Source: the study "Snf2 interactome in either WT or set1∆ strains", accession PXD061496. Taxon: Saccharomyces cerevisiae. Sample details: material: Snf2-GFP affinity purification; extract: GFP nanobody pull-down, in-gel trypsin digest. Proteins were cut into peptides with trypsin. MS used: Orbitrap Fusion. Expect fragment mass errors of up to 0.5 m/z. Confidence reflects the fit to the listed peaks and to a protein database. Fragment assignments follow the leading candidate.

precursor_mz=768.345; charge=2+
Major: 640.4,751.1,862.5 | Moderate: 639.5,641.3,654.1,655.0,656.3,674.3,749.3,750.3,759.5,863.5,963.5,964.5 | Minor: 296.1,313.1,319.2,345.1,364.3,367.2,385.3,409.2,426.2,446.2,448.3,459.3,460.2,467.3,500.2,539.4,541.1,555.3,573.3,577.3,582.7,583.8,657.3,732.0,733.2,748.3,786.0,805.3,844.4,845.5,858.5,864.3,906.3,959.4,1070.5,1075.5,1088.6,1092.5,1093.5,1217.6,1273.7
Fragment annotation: no assignments
Proposed sequence: unidentified